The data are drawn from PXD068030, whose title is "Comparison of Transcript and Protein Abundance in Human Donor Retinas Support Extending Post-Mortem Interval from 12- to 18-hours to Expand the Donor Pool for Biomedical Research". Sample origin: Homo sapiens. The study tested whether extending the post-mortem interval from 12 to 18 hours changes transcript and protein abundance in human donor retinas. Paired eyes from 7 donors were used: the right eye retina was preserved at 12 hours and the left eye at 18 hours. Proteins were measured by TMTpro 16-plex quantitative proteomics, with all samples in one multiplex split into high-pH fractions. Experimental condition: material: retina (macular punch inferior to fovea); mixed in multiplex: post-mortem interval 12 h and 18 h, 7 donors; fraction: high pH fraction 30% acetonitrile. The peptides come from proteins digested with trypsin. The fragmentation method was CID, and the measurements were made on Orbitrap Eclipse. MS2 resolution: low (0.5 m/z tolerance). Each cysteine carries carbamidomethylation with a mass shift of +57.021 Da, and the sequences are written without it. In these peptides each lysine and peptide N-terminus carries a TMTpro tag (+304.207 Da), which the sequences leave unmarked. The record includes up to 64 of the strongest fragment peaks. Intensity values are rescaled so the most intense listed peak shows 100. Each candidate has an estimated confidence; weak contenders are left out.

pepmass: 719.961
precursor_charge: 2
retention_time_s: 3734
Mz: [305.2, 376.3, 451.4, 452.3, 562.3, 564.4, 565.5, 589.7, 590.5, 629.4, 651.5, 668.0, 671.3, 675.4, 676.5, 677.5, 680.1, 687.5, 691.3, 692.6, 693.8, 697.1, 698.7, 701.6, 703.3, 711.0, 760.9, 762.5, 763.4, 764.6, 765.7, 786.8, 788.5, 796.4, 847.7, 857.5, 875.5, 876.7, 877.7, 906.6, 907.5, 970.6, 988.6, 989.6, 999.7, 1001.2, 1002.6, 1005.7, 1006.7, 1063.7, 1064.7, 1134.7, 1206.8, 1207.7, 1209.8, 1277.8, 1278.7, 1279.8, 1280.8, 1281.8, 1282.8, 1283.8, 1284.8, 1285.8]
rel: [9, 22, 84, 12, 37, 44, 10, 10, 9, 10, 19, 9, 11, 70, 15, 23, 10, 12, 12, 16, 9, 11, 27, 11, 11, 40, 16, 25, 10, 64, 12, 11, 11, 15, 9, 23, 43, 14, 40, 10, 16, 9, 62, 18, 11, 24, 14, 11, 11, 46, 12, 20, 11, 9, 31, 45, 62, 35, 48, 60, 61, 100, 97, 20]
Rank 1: AGEISLLK (99%)
Formula: C53[13C]14H117N11[15N]4O18
Calculated monoisotopic mass: 1437.9052 Da
Share of listed intensity explained: 44%
Taxon: Homo sapiens
Ion assignments: 376.3 (b1); 451.4 (y1); 452.3 (y1 iso1); 562.3 (b3); 564.4 (y2); 565.5 (y2 iso1); 675.4 (b4); 676.5 (b4 iso1); 677.5 (y3); 711.0 (precursor-H2O++); 762.5 (b5); 763.4 (b5 iso1); 764.6 (y4); 765.7 (y4 iso1); 857.5 (b6-H2O); 875.5 (b6); 876.7 (b6 iso1); 877.7 (y5); 970.6 (b7-H2O); 988.6 (b7); 989.6 (b7 iso1); 1006.7 (y6); 1063.7 (y7); 1064.7 (y7 iso1)